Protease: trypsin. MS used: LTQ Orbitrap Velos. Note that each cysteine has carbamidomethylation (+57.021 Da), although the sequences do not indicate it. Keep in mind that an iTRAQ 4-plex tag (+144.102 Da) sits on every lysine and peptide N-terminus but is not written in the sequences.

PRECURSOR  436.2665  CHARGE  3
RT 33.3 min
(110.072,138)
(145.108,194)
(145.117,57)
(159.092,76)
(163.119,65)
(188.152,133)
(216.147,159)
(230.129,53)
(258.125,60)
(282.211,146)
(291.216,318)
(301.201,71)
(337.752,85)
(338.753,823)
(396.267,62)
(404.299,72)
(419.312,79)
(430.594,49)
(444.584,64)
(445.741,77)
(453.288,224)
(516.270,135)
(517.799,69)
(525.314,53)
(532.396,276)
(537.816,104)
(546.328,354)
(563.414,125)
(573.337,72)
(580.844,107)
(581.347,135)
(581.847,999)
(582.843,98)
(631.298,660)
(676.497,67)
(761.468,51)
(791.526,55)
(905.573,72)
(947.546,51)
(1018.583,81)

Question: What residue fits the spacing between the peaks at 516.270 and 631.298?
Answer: The step is 115.028; aspartate (D) has residue mass 115.027 and matches it.

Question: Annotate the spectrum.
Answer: y1 = 291.216, y2 = 563.414, y2++ = 282.211, y3 = 676.497, y3++ = 338.753, y4 = 791.526, y4++ = 396.267, y5 = 905.573, y5++ = 453.288, y6++ = 546.328, b1 = 216.147, b3 = 516.270, b4 = 631.298, y6-NH3++ = 537.816, a1 = 188.152, p-NH3+++ = 430.594, immonium W = 159.092, intact tag = 145.108

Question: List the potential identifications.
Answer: AWNDIKK
Conf.: 0.99
Competing matches: none

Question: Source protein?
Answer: Large ribosomal subunit protein uL4 (RPL4, P36578), residues 176 to 182.

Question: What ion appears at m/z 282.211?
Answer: mz=282.211; ion=y2++; description=the last 2 residues (KK), charge 2+

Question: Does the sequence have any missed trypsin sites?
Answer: The peptide has 1, after K6.

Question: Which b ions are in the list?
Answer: b1, b3 and b4.